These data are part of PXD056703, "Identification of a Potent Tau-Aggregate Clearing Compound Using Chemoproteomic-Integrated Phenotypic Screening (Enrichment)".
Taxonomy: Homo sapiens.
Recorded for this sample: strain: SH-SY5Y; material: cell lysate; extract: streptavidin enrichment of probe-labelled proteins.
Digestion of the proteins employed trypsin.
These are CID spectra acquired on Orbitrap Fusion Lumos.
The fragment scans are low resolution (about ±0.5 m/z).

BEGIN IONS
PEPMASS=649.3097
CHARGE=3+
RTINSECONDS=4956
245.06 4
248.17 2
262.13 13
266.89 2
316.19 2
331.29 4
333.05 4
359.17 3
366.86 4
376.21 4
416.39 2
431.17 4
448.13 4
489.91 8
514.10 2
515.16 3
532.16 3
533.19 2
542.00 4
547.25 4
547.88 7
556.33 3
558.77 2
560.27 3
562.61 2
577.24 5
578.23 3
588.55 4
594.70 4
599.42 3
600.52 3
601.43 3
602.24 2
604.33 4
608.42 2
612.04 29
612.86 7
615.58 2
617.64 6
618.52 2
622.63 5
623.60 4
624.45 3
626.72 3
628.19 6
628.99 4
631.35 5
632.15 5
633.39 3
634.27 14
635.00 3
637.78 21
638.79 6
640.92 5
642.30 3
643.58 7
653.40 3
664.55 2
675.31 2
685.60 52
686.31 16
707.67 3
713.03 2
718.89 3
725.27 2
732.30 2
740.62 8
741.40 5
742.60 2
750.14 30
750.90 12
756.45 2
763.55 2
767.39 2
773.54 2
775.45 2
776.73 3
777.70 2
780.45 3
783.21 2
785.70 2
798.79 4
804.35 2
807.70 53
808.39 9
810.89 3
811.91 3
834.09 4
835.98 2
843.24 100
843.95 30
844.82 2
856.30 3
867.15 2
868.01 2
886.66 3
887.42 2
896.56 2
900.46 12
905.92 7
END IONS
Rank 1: FNADEFEDM[+15.9949]VAEK[+229.1629]R
Conf.: confident, 99%
Modified residues: oxidation on M9 and a TMT 6/10/11-plex tag on K13; Elemental formula: C81[13C]4H129N20[15N]O29S; Matched intensity: 44%; Backbone bonds with an ion: 5 of 13; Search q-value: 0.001; Measured neutral mass: 1944.907 Da; Stretches of unproven order: F1-N2, E7-R14
What each peak is:
612.04  y8^2+
685.60  y9^2+
750.14  y10^2+
807.70  y11^2+
843.24  y12^2+
262.13  b2
448.13  b4
577.24  b5
634.27  b11-H2O^2+